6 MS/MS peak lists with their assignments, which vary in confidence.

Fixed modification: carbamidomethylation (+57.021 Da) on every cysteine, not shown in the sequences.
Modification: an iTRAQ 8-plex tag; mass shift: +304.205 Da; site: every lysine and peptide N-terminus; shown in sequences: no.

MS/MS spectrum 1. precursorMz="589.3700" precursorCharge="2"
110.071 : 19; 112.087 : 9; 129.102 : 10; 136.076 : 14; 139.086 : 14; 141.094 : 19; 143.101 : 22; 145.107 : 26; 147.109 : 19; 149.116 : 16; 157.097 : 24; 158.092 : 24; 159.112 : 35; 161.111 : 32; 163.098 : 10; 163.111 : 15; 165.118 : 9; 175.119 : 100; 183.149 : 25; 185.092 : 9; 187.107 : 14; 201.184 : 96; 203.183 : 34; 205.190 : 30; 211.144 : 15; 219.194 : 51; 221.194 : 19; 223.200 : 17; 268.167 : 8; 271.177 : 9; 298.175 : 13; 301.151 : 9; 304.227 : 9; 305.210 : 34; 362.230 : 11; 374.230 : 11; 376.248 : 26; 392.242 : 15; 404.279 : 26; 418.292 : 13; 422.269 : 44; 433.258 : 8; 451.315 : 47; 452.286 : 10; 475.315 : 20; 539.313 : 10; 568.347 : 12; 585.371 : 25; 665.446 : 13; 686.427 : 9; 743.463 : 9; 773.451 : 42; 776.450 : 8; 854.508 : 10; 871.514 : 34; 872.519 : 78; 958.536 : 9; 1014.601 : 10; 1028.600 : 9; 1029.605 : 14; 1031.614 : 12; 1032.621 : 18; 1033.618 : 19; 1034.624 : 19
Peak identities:
112.087	imm. R-NH3
158.092	y1-NH3
175.119	y1
271.177	y2-NH3
298.175	internal PSL
305.210	intact tag
404.279	b1
568.347	y5-NH3
585.371	y5
686.427	y6
773.451	y7
776.450	b5
871.514	b6-H2O
872.519	b6-H2O+i
Assignment: VSTPSLLR as its M+1 isotope (confidence 99%)

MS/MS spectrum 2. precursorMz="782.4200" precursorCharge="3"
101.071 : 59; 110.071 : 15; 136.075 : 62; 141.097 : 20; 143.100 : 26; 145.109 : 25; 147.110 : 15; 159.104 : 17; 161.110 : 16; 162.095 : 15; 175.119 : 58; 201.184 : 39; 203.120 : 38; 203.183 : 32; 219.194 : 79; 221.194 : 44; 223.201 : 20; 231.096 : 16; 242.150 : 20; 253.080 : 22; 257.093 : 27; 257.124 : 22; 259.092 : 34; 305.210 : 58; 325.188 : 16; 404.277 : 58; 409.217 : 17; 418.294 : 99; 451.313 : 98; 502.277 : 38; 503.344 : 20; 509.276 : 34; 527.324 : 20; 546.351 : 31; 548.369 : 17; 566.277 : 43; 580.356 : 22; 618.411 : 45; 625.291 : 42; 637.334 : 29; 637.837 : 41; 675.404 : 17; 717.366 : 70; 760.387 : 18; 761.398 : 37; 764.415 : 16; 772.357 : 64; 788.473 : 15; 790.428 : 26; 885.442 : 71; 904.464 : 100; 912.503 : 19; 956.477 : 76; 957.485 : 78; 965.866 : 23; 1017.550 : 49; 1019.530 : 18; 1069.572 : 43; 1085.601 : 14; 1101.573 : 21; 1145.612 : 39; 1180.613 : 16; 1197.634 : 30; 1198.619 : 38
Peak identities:
101.071	imm. Q
136.075	imm. Y
175.119	y1
305.210	intact tag
409.217	y3
418.294	b1
546.351	b2
625.291	y5
675.404	b3
772.357	y6
790.428	b4
885.442	y7
904.464	b5
956.477	y8
957.485	y8+i
1017.550	b6
1069.572	y9
1145.612	b7
1180.613	y10-NH3
1197.634	y10
Assignment: IQEDNLQQLALFSEYAR as its M+3 isotope (confidence 99%)

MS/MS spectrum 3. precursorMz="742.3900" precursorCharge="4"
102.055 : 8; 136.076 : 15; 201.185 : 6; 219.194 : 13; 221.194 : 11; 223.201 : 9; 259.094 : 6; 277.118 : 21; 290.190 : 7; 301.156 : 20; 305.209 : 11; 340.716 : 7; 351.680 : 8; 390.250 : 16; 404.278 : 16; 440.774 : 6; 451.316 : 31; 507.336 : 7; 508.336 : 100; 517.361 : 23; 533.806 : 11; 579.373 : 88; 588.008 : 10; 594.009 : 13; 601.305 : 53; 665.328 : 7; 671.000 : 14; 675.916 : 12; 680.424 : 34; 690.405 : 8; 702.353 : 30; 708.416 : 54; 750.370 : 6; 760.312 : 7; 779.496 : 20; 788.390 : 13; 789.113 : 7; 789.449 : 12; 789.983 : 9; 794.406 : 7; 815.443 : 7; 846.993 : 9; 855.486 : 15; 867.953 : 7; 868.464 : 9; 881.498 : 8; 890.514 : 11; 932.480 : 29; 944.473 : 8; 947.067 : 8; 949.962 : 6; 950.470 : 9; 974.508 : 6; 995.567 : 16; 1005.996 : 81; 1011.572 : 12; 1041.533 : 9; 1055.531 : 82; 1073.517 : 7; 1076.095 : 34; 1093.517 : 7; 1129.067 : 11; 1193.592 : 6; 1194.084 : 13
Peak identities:
102.055	imm. E
136.076	imm. Y
277.118	internal FE
290.190	y3²⁺
305.209	intact tag
404.278	b1
451.316	y1
508.336	y2
517.361	b2
579.373	y3
680.424	b3
690.405	y4-H2O
708.416	y4
779.496	b4
855.486	y5
867.953	b13²⁺
932.480	b14²⁺
949.962	y14²⁺
950.470	y14²⁺+i
995.567	b6
1005.996	b15²⁺
1055.531	b16²⁺
1093.517	y17²⁺
1129.067	b17²⁺
1193.592	b18²⁺
1194.084	b18²⁺+i
Assignment: VLYVTDAGQAQHFEM[+15.9949]VFEAGK as its M+2 isotope (confidence 99%)

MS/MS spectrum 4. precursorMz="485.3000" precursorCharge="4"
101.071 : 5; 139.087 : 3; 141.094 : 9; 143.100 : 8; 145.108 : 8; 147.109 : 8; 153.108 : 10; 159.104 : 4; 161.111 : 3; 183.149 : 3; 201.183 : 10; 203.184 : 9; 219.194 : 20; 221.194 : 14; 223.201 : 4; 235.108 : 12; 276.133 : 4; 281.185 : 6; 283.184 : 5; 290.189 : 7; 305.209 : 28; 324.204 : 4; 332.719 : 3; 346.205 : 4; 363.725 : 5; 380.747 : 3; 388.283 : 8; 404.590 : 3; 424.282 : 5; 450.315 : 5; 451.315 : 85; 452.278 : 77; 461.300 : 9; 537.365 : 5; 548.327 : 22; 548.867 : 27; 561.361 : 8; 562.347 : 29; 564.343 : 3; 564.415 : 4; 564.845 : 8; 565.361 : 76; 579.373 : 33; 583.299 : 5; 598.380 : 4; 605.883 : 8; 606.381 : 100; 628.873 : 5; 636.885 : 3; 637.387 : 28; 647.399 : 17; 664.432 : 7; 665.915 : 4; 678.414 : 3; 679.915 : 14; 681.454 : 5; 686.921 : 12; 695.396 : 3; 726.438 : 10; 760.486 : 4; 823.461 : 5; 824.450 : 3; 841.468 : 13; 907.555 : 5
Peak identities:
101.071	imm. Q
276.133	internal FQ
290.189	y2²⁺
305.209	intact tag
363.725	y3²⁺
424.282	a1
451.315	y1
452.278	b1
537.365	a2
548.867	b4²⁺
561.361	y2-H2O
562.347	y2-NH3
565.361	b2
579.373	y2
606.381	b5²⁺
628.873	y5-NH3²⁺
637.387	y5²⁺
647.399	internal VKD
664.432	b3
679.915	b6²⁺
686.921	y6²⁺
695.396	internal KDF
726.438	y3
760.486	internal IVKD
823.461	y4-H2O
841.468	y4
Assignment: FIVKDFQK as its M+1 isotope (confidence 99%)

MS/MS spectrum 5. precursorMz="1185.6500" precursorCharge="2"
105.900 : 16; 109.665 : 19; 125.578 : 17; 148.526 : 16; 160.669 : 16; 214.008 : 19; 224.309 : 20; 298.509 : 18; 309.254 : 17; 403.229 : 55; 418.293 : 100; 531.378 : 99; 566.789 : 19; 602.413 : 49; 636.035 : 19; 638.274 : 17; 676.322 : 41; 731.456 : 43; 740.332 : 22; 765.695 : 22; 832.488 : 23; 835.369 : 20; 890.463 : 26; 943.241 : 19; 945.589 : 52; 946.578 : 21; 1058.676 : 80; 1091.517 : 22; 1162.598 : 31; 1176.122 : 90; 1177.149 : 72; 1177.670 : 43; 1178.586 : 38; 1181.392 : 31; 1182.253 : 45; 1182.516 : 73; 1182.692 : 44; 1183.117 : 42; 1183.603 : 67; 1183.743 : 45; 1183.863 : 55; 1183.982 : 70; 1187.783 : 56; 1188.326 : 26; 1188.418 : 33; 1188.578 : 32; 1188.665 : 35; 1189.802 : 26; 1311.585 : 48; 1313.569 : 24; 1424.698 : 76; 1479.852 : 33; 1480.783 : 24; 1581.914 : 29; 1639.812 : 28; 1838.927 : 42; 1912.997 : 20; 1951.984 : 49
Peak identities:
403.229	y3
418.293	b1
531.378	b2
602.413	b3
676.322	y6
731.456	b4
890.463	y8
945.589	b6
1058.676	b7
1176.122	parent-H2O²⁺
1311.585	y11
1424.698	y12
1479.852	b10
1838.927	y16
1951.984	y17
Assignment: LLAETLLEYETLTGDEVR as its M+1 isotope (confidence 99%)

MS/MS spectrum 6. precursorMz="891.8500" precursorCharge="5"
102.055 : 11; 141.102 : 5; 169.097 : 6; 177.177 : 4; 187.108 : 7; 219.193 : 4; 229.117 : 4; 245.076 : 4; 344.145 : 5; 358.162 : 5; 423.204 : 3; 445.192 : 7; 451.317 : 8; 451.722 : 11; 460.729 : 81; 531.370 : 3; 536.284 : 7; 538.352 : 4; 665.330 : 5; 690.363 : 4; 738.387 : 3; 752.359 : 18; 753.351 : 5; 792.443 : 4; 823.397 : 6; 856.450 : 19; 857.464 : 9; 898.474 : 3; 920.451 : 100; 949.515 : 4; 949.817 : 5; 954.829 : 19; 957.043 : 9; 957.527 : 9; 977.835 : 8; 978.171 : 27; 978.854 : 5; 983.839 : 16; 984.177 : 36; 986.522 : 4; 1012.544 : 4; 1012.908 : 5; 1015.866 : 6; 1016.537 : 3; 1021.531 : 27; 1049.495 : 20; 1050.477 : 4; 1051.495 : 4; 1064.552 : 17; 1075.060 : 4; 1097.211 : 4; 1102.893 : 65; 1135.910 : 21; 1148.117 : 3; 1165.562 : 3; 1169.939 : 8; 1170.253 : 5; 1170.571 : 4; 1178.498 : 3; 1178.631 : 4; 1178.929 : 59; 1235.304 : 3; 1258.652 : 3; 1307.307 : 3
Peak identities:
102.055	imm. E
141.102	internal AP-CO
169.097	internal AP
229.117	internal DL
245.076	internal ED
344.145	internal EDV
358.162	internal IED
423.204	y3
445.192	internal SIED
451.722	y8-H2O²⁺
460.729	y8²⁺
536.284	y4
665.330	y5
752.359	y6
753.351	y13²⁺
792.443	b5
823.397	y7
856.450	y8-CH4SO
920.451	y8
954.829	b23³⁺
957.043	b15²⁺
983.839	b24³⁺
984.177	b24³⁺+i
1021.531	b25³⁺
1049.495	y9
1064.552	b26³⁺
1102.893	b27³⁺
1135.910	b28³⁺
1178.929	b29³⁺
Assignment: SIESAPLANIRDLLDFESDRDSISIEDVEPASEIM[+15.9949]TR as its M+1 isotope (confidence 70%); else SIESAPLAN[+0.9840]IRDLLDFESDRDSISIEDVEPASEIM[+15.9949]TR (confidence 20%)

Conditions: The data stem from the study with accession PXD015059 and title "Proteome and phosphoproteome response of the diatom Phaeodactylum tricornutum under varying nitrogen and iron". The sample under study is from Phaeodactylum tricornutum. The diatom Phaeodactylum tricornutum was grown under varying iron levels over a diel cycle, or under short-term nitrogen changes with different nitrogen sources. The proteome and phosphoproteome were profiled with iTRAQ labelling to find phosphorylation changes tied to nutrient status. The peptides come from proteins digested with trypsin. Data acquired on LTQ Orbitrap Velos.